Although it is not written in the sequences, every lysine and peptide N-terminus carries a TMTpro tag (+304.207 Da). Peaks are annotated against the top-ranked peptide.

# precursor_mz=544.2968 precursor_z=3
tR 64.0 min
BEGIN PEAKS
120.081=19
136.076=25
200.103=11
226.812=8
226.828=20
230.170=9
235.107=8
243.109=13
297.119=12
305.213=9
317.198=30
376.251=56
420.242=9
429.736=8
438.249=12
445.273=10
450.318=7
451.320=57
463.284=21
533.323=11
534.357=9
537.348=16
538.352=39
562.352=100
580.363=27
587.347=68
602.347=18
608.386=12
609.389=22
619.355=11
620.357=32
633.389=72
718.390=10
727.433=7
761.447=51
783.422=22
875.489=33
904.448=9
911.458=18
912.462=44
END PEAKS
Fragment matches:
y1 +K: 451.320
y2 +E: 580.363
y3 +F: 727.433
b1 +A: 376.251
b3 +PN: 587.347
b4 +M: 718.390
b6 +AD: 904.448
y2-H2O: 562.352
imm. F: 120.081
cleaved tag: 305.213
Best candidate: APNMADFEK
Probability: 99%
Molecular formula: C60[13C]14H117N13[15N]4O21S
Monoisotopic mass: 1629.8682 Da
Intensity explained: 37%
Bonds covered: 6 of 8
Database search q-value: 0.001
Protein: Penicillin G acylase (Bd2313, Q6MKS0)
Protein's organism: Bdellovibrio bacteriovorus

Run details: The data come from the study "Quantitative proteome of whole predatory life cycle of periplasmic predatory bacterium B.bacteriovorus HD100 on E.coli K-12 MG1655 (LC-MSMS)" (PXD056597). Species: Bdellovibrio bacteriovorus HD100. Conditions of this sample: strain: HD100 and K-12 MG1655; material: cell pellet; genotype: wild type; medium: Ca/HEPES buffer. Protease used: trypsin. The instrument was Orbitrap Fusion Lumos.